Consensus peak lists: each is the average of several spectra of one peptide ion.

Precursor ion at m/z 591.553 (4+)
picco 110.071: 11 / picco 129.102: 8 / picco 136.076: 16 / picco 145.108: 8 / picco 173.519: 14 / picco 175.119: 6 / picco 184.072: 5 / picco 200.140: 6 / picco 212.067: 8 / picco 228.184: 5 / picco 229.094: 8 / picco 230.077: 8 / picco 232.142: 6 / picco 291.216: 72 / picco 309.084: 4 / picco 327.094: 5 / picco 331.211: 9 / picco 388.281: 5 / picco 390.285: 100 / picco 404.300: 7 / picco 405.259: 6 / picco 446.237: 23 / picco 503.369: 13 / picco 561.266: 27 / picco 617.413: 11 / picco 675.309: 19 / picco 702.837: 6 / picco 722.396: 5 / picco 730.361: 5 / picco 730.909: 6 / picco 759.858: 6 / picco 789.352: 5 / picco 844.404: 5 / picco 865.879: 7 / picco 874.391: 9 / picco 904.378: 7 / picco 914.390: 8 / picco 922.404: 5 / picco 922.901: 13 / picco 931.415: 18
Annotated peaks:
291.216 y1 +K(+144.10)
390.285 y2 +V
503.369 y3 +I
617.413 y4 +N
730.909 y10²⁺
232.142 b1 +(+144.10)-S
331.211 b2 +V
446.237 b3 +D
561.266 b4 +D
675.309 b5 +N
789.352 b6 +N
722.396 y10-NH3²⁺
922.404 b14-NH3²⁺
229.094 internal NN
230.077 internal DN
145.108 tag ion
Candidate: (+144.10)-SVDDNNNNNK(+144.10)NNDNIVK(+144.10)
Chance of being right: 0.99
Modified residues: an iTRAQ 4-plex tag on the N-terminus, an iTRAQ 4-plex tag on K10 and an iTRAQ 4-plex tag on K17 | Formula: C87[13C]9H159N30[15N]3O36 | Explained intensity: 63% | Cleavages seen: 11 of 16

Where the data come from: Biological source: Plasmodium falciparum. Fragmentation mode: HCD.